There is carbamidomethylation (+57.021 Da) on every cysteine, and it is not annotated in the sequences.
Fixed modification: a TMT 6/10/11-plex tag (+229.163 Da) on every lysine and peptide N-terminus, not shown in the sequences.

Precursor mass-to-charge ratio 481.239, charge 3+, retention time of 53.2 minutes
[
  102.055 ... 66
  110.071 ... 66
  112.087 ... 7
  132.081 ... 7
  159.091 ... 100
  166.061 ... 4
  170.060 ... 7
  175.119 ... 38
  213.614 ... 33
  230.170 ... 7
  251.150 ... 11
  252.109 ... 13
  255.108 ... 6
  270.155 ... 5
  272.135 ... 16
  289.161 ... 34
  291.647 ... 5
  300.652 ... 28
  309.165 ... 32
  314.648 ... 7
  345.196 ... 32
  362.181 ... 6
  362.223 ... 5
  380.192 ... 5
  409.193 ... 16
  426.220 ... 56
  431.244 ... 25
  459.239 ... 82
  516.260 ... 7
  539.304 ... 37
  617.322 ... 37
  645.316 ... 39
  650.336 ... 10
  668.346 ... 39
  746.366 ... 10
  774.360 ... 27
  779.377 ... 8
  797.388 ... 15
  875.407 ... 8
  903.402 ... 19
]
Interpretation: DNWEELHNR
ID confidence: confident, 99%
Could also be: none
Formula: C59[13C]4H93N18[15N]O20
Share of listed intensity explained: 89%
Taxon: Mus musculus
Measured neutral mass: 1440.695 Da
Order not fixed by the main ion series: none
Ion assignments:
175.119,y1
289.161,y2
426.220,y3
213.614,y3 2+
539.304,y4
270.155,y4 2+
668.346,y5
797.388,y6
345.196,b1
459.239,b2
645.316,b3
774.360,b4
903.402,b5
272.135,y2-NH3
409.193,y3-NH3
650.336,y5-H2O
779.377,y6-H2O
431.244,a2
617.322,a3
746.366,a4
875.407,a5
251.150,internal-LH
252.109,internal-HN
362.181,internal-ELH-H2O
380.192,internal-ELH
102.055,imm E
110.071,imm H
112.087,imm R-NH3
159.091,imm W
230.170,cleaved tag

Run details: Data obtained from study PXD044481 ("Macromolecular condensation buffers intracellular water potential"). The sample was sourced from Mus musculus. Sample conditions: material: primary lung fibroblasts; tmt channels: control, hypoosmotic, hyperosmotic, low temperature, high temperature (duplicates) mixed in one run. Proteins were subjected to digestion with trypsin. Spectra were recorded on Q Exactive using HCD fragmentation.